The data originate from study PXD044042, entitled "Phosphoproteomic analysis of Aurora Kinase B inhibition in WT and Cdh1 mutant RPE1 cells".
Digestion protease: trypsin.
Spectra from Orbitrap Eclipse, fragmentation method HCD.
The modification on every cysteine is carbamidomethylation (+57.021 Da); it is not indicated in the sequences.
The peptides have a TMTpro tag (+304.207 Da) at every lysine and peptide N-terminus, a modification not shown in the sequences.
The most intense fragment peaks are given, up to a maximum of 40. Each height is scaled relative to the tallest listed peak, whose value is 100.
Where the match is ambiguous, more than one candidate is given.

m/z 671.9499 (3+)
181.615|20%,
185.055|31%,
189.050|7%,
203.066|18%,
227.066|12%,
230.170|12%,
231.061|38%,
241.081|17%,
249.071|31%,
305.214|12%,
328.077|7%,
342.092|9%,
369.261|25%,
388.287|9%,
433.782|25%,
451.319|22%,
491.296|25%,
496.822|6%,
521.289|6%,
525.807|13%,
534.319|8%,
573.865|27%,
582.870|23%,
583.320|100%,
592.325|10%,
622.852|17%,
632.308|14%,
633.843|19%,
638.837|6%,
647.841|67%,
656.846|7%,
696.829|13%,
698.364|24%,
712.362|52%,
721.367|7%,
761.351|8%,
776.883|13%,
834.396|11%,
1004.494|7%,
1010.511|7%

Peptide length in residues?
11 amino acid residues.

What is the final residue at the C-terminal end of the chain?
Aspartate, symbol D.

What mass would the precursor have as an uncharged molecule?
In daltons, 2012.828, from (m/z − 1.00728) × 3.

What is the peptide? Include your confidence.
  KEDS(+79.97)DEEEDDD, probability 99%

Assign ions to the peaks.
231.061 -> y2-H2O+; 249.071 -> y2+; 305.214 -> intact tag; 369.261 -> b1++; 433.782 -> b2++; 491.296 -> b3++; 525.807 -> b4-H3PO4++; 583.320 -> b5-H3PO4++; 632.308 -> b5++; 647.841 -> b6-H3PO4++; 696.829 -> b6++; 712.362 -> b7-H3PO4++; 761.351 -> b7++; 776.883 -> b8-H3PO4++; 834.396 -> b9-H3PO4++